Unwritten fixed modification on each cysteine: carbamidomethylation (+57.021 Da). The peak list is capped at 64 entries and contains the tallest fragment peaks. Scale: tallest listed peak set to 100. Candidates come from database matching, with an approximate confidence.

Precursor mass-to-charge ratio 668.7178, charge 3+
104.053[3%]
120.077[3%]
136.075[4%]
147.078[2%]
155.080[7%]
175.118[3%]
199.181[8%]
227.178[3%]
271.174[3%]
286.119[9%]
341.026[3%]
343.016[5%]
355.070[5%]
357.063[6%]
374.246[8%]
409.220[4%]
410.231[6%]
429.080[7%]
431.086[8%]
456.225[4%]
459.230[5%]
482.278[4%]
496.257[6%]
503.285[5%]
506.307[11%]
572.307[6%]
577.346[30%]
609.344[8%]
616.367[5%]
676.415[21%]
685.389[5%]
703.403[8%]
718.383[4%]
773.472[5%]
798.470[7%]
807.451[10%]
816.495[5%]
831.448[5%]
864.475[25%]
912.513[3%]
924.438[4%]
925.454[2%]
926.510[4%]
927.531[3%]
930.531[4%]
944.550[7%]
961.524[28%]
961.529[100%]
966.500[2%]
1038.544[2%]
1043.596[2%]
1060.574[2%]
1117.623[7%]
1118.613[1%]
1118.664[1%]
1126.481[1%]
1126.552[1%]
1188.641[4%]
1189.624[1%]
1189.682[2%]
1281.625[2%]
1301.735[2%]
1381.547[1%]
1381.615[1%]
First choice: IIFLESIAGVPGMVAAFLR (0.99)
Modified residues: none | Molecular formula: C95H154N22O23S | Calculated monoisotopic mass: 2003.1278 Da | Error: +1.9 ppm | Explained intensity: 63% | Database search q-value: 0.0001 | Observed mass: 2003.132 Da
Peak labels:
104.053 imm. M
155.080 internal PG
175.118 y1
199.181 a2
227.178 b2
271.174 y2-NH3
374.246 b3
456.225 internal PGMVA
503.285 internal IFLE
506.307 y4
577.346 y5
616.367 b5
676.415 y6
685.389 b6-H2O
703.403 b6
798.470 b7-H2O
807.451 y7
816.495 b7
864.475 y8
944.550 b9
961.529 y9
1043.596 b10
1117.623 y11
1188.641 y12
1301.735 y13

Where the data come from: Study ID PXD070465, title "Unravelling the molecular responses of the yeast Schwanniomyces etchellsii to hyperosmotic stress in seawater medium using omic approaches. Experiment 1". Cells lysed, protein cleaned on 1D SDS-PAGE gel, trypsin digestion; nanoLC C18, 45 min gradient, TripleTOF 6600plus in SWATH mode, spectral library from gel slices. Peptides were produced with trypsin as the protease. Instrument | TripleTOF 6600+.